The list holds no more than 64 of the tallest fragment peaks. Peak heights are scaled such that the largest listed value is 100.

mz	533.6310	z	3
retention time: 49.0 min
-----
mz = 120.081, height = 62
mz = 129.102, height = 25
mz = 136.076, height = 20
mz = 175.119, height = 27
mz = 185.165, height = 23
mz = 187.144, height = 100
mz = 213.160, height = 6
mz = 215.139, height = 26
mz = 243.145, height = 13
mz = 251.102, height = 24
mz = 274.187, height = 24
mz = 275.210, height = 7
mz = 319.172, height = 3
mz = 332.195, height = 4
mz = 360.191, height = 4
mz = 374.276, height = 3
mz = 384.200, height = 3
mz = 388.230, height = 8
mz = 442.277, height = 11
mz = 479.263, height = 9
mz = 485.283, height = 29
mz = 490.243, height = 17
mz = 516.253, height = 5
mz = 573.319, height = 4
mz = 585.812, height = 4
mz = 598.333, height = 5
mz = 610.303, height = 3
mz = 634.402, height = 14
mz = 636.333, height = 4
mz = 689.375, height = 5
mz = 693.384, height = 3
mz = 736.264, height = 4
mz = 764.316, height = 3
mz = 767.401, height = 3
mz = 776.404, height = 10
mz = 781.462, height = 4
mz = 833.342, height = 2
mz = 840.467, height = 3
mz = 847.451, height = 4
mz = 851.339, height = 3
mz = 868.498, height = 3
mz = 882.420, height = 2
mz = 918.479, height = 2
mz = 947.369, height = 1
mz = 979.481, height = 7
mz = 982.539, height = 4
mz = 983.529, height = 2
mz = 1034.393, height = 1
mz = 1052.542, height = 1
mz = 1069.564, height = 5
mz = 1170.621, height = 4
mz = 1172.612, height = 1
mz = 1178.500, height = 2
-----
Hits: {"TILTTSNSFPYVKK": "99%"}
PTMs: none; Formula: C74H119N17O22; Precursor error: -0.2 ppm; Share of listed intensity explained: 51%; Backbone bonds with an ion: 10 of 13; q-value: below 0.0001; Taxon: Mus musculus; Observed mass: 1597.871 Da
Marked peaks:
-----
mz = 120.081, height = 62, assignment = immonium F
mz = 129.102, height = 25, assignment = y1-H2O
mz = 136.076, height = 20, assignment = immonium Y
mz = 175.119, height = 27, assignment = ?
mz = 185.165, height = 23, assignment = ?
mz = 187.144, height = 100, assignment = a2
mz = 213.160, height = 6, assignment = ?
mz = 215.139, height = 26, assignment = b2
mz = 243.145, height = 13, assignment = ?
mz = 251.102, height = 24, assignment = ?
mz = 274.187, height = 24, assignment = ?
mz = 275.210, height = 7, assignment = y2
mz = 319.172, height = 3, assignment = ?
mz = 332.195, height = 4, assignment = ?
mz = 360.191, height = 4, assignment = int PYV
mz = 374.276, height = 3, assignment = y3
mz = 384.200, height = 3, assignment = ?
mz = 388.230, height = 8, assignment = ?
mz = 442.277, height = 11, assignment = ?
mz = 479.263, height = 9, assignment = ?
mz = 485.283, height = 29, assignment = ?
mz = 490.243, height = 17, assignment = ?
mz = 516.253, height = 5, assignment = ?
mz = 573.319, height = 4, assignment = ?
mz = 585.812, height = 4, assignment = y10 2+
mz = 598.333, height = 5, assignment = ?
mz = 610.303, height = 3, assignment = ?
mz = 634.402, height = 14, assignment = y5
mz = 636.333, height = 4, assignment = y11 2+
mz = 689.375, height = 5, assignment = ?
mz = 693.384, height = 3, assignment = ?
mz = 736.264, height = 4, assignment = ?
mz = 764.316, height = 3, assignment = ?
mz = 767.401, height = 3, assignment = ?
mz = 776.404, height = 10, assignment = ?
mz = 781.462, height = 4, assignment = y6
mz = 833.342, height = 2, assignment = ?
mz = 840.467, height = 3, assignment = ?
mz = 847.451, height = 4, assignment = ?
mz = 851.339, height = 3, assignment = ?
mz = 868.498, height = 3, assignment = y7
mz = 882.420, height = 2, assignment = ?
mz = 918.479, height = 2, assignment = ?
mz = 947.369, height = 1, assignment = ?
mz = 979.481, height = 7, assignment = ?
mz = 982.539, height = 4, assignment = y8
mz = 983.529, height = 2, assignment = ?
mz = 1034.393, height = 1, assignment = ?
mz = 1052.542, height = 1, assignment = y9-NH3
mz = 1069.564, height = 5, assignment = y9
mz = 1170.621, height = 4, assignment = y10
mz = 1172.612, height = 1, assignment = ?
mz = 1178.500, height = 2, assignment = ?
-----
Likely interfering peptide: DYQTLPDGHMPAVR, 3+, precursor 533.92. Ions: y1 175.119, y2 274.187, y4 442.277, y5 573.319, y7 767.401, y9 979.481

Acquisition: Sample species: Mus musculus. The protein sample was treated with trypsin for digestion. Spectra were acquired by HCD fragmentation; the instrument was Q Exactive HF-X.